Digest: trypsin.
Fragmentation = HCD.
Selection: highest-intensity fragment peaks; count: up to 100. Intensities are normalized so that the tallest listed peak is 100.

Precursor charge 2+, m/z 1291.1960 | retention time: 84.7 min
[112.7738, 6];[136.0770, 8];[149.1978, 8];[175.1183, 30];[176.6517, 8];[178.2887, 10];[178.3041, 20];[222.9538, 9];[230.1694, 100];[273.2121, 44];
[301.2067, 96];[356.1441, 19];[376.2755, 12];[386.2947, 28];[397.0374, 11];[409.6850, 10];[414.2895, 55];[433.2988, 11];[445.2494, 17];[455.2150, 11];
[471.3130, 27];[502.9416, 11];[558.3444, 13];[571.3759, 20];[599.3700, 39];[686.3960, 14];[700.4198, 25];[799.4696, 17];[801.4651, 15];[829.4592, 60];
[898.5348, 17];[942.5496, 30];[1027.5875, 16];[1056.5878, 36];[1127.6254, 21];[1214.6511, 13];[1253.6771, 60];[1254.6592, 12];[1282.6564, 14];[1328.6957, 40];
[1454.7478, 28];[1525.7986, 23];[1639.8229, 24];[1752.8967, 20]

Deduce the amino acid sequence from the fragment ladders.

From precursor m/z 1291.1960 and charge 2+, the neutral mass comes to 2580.377 Da.

The y series goes from the C-terminus, and its starting value is water plus a proton (19.018):
y1 175.1183: +156.1005 = R
y? 445.2494: +270.1311 = a gap (could be N + R, in either order)
y? 558.3444: +113.0950 = L/I
y? 686.3960: +128.0516 = Q
y? 799.4696: +113.0736 = L/I
y? 898.5348: +99.0652 = V
y? 1027.5875: +129.0527 = E
y? 1253.6771: +226.0896 = a gap (could be E + P, in either order)
y? 1454.7478: +201.0707 = a gap (could be N + S, in either order)
y? 1525.7986: +71.0508 = A
y? 1639.8229: +114.0243 = N
y? 1752.8967: +113.0738 = L/I
Spacing between the final y ion and MH+: 828.49 = an unread stretch

b series read N-terminus first; origin at a proton (1.007):
b1 301.2067: +300.1994 = A with the terminal +229.16
b2 414.2895: +113.0828 = L/I
b3 471.3130: +57.0235 = G
b4 599.3700: +128.0570 = Q
b5 700.4198: +101.0498 = T
b6 829.4592: +129.0394 = E
b7 942.5496: +113.0904 = L/I
b8 1056.5878: +114.0382 = N
b9 1127.6254: +71.0376 = A
b10 1214.6511: +87.0257 = S
b11 1328.6957: +114.0446 = N

These steps get as far as (tmt)-ALGQTELNASN[226.0896]EVLQL[270.1311]R, leaving the gaps open. I and L are not distinguished.

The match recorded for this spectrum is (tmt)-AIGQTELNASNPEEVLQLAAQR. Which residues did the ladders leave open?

- PE: calculated 226.095, observed 226.0896
- AAQ: calculated 270.133, observed 270.1311
The peptide's calculated mass is 2580.371 Da.

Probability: 99%
Labelled peaks: {"tag ion": 230.1694, "b1+": 301.2067, "b6+": 829.4592, "y11+": 1253.6771, "b2+": 414.2895, "a1+": 273.2121, "b11+": 1328.6957, "b4+": 599.3700, "b8+": 1056.5878, "y1+": 175.1183, "b7+": 942.5496, "y13+": 1454.7478, "a2+": 386.2947, "b3+": 471.3130, "b5+": 700.4198, "y15+": 1639.8229, "y14+": 1525.7986, "b9+": 1127.6254, "a4+": 571.3759, "y16+": 1752.8967, "internal-PEE": 356.1441, "y8+": 898.5348, "y7+": 799.4696, "y4+": 445.2494, "y9+": 1027.5875, "a6+": 801.4651, "p-NH3++": 1282.6564, "y6+": 686.3960, "b10+": 1214.6511, "y5+": 558.3444, "internal-PEEV": 455.2150}